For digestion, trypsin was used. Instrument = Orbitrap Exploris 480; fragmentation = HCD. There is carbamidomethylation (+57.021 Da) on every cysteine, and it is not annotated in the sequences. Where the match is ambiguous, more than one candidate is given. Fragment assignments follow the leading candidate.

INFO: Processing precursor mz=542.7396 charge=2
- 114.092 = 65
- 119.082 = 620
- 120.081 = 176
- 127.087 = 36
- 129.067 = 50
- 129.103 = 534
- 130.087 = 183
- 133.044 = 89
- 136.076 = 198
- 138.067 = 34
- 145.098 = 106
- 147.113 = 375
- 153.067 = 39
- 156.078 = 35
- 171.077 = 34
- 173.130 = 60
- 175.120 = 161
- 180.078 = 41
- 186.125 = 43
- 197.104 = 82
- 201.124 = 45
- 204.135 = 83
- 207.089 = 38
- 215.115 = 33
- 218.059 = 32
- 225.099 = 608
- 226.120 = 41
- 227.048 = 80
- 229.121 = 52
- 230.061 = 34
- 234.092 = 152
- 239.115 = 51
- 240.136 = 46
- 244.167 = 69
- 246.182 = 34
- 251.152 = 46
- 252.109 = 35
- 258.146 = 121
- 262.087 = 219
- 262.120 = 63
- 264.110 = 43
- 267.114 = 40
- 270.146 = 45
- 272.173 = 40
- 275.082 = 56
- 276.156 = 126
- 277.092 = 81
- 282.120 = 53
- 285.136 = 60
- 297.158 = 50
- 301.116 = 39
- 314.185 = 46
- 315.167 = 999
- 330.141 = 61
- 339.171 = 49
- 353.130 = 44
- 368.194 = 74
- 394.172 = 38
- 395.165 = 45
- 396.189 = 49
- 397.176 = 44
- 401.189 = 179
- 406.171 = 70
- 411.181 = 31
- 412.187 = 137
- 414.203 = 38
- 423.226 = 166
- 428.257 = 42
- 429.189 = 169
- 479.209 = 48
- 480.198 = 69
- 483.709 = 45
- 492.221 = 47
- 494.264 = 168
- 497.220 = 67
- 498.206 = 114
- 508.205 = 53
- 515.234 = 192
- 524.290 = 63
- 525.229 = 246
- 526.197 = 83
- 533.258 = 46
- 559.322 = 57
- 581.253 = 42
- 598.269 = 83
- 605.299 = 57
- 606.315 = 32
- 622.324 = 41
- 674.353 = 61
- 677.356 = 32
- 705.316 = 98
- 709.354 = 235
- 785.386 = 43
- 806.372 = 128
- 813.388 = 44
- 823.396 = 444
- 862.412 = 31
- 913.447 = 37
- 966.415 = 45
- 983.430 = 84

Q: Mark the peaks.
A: 120.08 imm. F | 129.10 y1-H2O | 130.09 y1-NH3 | 133.04 imm. C(cam) | 147.11 y1 | 234.09 a2 | 258.15 y2-H2O | 262.09 b2 | 276.16 y2 | 330.14 int(NSQ) | 423.23 y3 | 483.71 y8-NH3 2+ | 492.22 y8 2+ | 494.26 y4 | 605.30 y5-NH3 | 622.32 y5 | 709.35 y6 | 806.37 y7-NH3 | 823.40 y7 | 966.42 y8-NH3 | 983.43 y8

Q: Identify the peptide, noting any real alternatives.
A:
- TCNSQAFEK, probability 0.99

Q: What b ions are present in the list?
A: b2.

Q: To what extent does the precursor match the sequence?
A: The calculated m/z comes out at 542.7400, for an error of -0.8 ppm.

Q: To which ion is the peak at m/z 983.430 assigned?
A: The peak at m/z 983.430 comes from y8, that is, the last 8 residues (CNSQAFEK), charge 1+.

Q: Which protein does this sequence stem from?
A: ATP-dependent (S)-NAD(P)H-hydrate dehydratase (A0A8R1WHT8), residues 295 to 303.